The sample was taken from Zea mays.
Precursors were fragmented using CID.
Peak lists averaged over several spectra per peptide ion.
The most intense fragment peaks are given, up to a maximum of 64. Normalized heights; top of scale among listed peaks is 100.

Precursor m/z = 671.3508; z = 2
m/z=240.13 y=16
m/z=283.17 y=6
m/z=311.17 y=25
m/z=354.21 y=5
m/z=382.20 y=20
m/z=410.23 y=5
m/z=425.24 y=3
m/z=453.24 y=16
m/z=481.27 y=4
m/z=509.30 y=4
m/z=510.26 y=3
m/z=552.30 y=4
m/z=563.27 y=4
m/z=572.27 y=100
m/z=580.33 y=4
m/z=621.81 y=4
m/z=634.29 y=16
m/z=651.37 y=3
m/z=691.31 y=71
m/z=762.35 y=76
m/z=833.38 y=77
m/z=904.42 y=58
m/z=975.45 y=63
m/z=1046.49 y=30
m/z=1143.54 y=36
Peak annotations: y5 634.29; y6 691.31; y7 762.35; y8 833.38; y9 904.42; y10 975.45; y11 1046.49; y12 1143.54; y12++ 572.27; y13++ 621.81; b6 509.30; b7 580.33; b8 651.37; y12-H2O++ 563.27; int PAA 240.13; int PAAA 311.17; int PAAAA 382.20; int PAAAAA 453.24
Peptide: VVPAAAAAGGC[+57.0215]ELR (confidence 99%)
Mods: carbamidomethylation on C11
Formula: C56H96N18O18S
Theoretical neutral mass: 1340.6871 Da
Backbone bonds with an ion: 9 of 13